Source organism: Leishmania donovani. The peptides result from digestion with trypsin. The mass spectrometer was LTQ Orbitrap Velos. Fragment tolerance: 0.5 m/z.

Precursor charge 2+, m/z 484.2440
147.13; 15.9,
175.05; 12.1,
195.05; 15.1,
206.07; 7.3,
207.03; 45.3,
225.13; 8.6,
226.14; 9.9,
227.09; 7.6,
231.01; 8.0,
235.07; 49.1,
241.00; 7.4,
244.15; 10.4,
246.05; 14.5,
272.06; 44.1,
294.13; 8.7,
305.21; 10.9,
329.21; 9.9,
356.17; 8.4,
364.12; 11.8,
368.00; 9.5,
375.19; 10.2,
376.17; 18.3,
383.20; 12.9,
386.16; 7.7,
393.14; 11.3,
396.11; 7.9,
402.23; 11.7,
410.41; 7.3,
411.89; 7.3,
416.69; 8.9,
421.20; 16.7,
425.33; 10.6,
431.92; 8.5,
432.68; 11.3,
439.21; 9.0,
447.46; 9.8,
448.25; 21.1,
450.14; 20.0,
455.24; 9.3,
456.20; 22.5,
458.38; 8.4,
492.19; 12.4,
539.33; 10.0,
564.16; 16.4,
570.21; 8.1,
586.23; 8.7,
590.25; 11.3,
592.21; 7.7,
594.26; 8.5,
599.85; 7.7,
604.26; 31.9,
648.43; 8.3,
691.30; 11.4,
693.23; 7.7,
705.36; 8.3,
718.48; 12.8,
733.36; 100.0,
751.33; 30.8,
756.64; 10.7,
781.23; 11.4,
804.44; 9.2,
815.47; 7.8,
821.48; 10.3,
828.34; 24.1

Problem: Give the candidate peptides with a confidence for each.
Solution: YAEEVTQK
Match confidence: confident, 99%

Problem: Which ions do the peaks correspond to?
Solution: 733.36 (y6) | 235.07 (b2) | 207.03 (a2) | 604.26 (y5) | 376.17 (y3) | 147.13 (y1) | 364.12 (b3) | 821.48 (b7) | 804.44 (y7) | 693.23 (b6) | 592.21 (b5)

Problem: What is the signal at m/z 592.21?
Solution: The signal at m/z 592.21 corresponds to b5, namely the first 5 residues (YAEEV), charge 1+.

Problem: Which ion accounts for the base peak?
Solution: The identity of the m/z 733.36 peak is y6: the last 6 residues (EEVTQK), charge 1+.

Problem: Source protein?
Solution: Hsp70 family protein (CGC20_14395, A0A504XJC7), residues 548 to 555 (other genes whose proteins hold it: 2).